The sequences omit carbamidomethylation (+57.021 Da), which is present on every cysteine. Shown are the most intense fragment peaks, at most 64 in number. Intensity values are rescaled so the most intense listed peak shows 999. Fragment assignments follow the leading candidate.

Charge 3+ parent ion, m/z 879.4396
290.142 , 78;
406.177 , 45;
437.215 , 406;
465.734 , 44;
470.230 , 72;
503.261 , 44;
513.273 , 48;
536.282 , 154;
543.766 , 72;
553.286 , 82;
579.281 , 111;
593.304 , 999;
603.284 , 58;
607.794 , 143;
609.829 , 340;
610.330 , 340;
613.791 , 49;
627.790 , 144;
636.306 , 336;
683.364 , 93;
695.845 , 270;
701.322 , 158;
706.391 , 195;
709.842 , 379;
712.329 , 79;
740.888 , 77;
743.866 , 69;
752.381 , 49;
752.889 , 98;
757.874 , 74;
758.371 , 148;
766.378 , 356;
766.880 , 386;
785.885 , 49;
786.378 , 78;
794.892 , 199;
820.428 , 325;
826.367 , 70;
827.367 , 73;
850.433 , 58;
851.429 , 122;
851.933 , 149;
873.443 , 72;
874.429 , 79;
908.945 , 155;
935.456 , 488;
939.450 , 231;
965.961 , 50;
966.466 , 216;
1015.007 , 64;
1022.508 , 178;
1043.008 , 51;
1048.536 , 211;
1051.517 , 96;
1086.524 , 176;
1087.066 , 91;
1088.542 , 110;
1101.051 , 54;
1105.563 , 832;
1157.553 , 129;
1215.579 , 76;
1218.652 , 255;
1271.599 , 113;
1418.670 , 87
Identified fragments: nothing assigned
Best candidate: not identified
Observed mass: 2635.297 Da

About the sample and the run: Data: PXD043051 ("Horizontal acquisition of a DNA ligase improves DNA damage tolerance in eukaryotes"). The sample under study is from Adineta vaga. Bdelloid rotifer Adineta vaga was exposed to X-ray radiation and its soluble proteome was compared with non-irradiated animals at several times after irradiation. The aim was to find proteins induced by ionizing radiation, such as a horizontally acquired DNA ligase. For digestion, trypsin was used. These spectra were measured on timsTOF Pro.